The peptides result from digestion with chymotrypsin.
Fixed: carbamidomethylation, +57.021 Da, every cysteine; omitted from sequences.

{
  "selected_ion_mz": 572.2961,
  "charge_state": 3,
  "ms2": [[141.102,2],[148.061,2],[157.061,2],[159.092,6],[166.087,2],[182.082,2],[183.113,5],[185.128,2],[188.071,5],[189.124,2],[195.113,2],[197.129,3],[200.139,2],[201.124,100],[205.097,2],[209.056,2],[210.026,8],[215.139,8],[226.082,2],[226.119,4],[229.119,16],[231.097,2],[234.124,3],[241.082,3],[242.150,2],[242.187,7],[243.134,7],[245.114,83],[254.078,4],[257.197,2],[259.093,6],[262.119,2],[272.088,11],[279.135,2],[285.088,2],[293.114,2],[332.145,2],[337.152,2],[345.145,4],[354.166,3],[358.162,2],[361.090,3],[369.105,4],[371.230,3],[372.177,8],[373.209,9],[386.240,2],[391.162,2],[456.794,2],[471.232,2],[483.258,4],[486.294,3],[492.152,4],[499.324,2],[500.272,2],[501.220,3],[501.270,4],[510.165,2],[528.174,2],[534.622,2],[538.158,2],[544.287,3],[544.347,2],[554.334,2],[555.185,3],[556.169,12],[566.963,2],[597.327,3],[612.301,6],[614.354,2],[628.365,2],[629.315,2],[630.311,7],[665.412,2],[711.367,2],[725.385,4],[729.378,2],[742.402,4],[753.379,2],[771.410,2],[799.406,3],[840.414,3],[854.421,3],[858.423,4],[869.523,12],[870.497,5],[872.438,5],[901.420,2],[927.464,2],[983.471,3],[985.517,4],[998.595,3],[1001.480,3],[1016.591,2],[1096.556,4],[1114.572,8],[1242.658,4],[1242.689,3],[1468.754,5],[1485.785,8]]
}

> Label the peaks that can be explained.
148.06 y1+ | 201.12 a2+ | 215.14 int(LE-CO) | 229.12 b2+ | 231.10 int(EE-CO) | 241.08 int(EE-H2O) | 242.19 int(LK) | 243.13 int(LE) | 245.11 y2+ | 257.20 int(KK) | 259.09 int(EE) | 354.17 int(EIE-H2O) | 358.16 b3+ | 371.23 int(KEI) | 372.18 int(EIE) | 373.21 y3+ | 386.24 int(KKE) | 486.29 y4+ | 499.32 int(KKEI) | 500.27 int(KEIE) | 501.22 int(EIEE) | 501.27 int(EDKK) | 597.33 y5-H2O+ | 711.37 b6-H2O+ | 729.38 b6+ | 840.41 b7-H2O+ | 858.42 b7+ | 1242.69 y10+ | 1468.75 y12-H2O+

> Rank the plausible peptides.
#1 DLEDKKEIEELKPE, probability 0.99

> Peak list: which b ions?
b2, b3, b6 and b7.

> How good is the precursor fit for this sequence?
Calculated m/z: 572.2964; error: -0.5 ppm.